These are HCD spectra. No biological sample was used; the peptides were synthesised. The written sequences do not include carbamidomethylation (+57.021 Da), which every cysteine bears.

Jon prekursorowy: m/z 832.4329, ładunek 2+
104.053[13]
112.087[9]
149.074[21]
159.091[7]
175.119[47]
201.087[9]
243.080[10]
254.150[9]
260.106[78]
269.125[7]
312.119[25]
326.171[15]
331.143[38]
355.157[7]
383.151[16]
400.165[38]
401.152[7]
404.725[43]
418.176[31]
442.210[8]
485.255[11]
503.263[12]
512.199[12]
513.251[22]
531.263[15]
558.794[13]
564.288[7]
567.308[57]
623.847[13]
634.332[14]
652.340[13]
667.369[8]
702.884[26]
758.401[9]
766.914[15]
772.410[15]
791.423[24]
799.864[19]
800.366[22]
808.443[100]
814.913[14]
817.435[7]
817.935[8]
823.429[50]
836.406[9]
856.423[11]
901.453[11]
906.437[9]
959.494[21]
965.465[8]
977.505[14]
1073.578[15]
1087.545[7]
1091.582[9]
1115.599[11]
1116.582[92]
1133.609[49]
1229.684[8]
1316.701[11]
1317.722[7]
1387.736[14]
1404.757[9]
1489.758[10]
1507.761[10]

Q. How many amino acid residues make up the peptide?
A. Its length is 14 residues.

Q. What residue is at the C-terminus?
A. R = arginine.

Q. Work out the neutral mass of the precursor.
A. From (m/z − 1.00728) × 2 we get 1662.851 Da.

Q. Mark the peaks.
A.
175.119,y1 +R
808.443,y6
1133.609,y9 +PLD
567.308,y9++
623.847,y10++ +L
667.369,y11++ +S
1404.757,y12 +A
702.884,y12++
766.914,y13++ +Q
260.106,b2 +MQ
331.143,b3 +A
418.176,b4 +S
531.263,b5 +L
856.423,b8 +PLD
1489.758,b13
564.288,y4-NH3
791.423,y6-NH3
906.437,y7-NH3
1115.599,y9-H2O
1116.582,y9-NH3
558.794,y9-NH3++
1316.701,y11-NH3
1387.736,y12-NH3
758.401,y13-NH3++
243.080,b2-NH3
400.165,b4-H2O
401.152,b4-NH3
513.251,b5-H2O
503.263,a5
823.429,prec-H2O++
326.171,internal PLD
104.053,M immonium
112.087,R-NH3 immonium

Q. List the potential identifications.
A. MQASLPLDNISYRR
Posterior probability: 99%